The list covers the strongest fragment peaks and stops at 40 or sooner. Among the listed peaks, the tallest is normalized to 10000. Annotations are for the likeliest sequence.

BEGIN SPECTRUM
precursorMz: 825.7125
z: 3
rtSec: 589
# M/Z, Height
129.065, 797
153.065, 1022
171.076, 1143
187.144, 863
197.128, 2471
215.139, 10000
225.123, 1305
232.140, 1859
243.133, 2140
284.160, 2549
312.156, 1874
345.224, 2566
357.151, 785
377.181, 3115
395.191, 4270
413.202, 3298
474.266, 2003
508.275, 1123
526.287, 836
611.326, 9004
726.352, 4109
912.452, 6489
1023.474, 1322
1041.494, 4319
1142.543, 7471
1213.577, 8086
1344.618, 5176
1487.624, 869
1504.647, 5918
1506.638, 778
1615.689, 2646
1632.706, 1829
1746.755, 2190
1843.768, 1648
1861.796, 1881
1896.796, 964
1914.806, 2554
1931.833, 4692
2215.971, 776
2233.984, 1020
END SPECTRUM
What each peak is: 215.14 -> a2, 225.12 -> b2-18, 232.14 -> y2, 243.13 -> b2, 312.16 -> b3-18, 345.22 -> y3, 357.15 -> int NNQ, 413.20 -> b4-18, 474.27 -> y4, 526.29 -> b5-18, 611.33 -> y5, 726.35 -> y6, 912.45 -> y8, 1023.47 -> y9-18, 1041.49 -> y9, 1142.54 -> y10, 1213.58 -> y11, 1344.62 -> y12, 1487.62 -> y13-17, 1504.65 -> y13, 1615.69 -> y14-17, 1632.71 -> y14, 1746.76 -> y15, 1843.77 -> y16-17, 1914.81 -> y17-17, 1931.83 -> y17, 2215.97 -> y20-17
Possible identities:
1) EISTLANNQC[Carbamidomethyl]MATESVDHELGR - 0.99
Mods: carbamidomethylation on C10
Molecular formula: C99H163N31O39S2
Monoisotopic mass: 2474.1166 Da
Precursor error: -0.4 ppm
Cleavages seen: 15 of 21
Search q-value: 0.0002

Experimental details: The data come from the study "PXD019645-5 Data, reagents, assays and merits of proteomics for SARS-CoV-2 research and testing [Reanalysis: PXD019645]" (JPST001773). Digestion of the proteins employed trypsin. Instrument used: Orbitrap Fusion Lumos.